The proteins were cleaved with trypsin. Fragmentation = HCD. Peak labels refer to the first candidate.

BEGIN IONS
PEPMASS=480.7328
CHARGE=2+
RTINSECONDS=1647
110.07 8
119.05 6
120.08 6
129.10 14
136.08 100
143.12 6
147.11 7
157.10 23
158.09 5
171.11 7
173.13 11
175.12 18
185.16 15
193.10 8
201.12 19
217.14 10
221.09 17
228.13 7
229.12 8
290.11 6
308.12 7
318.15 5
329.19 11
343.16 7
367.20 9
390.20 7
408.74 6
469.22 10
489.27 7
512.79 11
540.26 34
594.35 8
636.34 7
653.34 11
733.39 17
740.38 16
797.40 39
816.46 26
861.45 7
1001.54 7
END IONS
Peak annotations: 175.12 = y1 +R, 469.22 = y3 +YM, 540.26 = y4 +A, 653.34 = y5 +I, 740.38 = y6 +S, 797.40 = y7 +G, 221.09 = b2 +YG, 308.12 = b3 +S, 158.09 = y1-NH3, 390.20 = y7-H2O^2, 290.11 = b3-H2O, 193.10 = a2, 173.13 = SI-CO internal, 201.12 = SI internal, 136.08 = Y immonium
Candidate peptides:
1. YGSIAYMR, 0.99
Modified residues: none | Elemental formula: C43H65N11O12S | Theoretical neutral mass: 959.4535 Da | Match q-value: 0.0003 | Residues whose order the peaks leave open: Y6-M7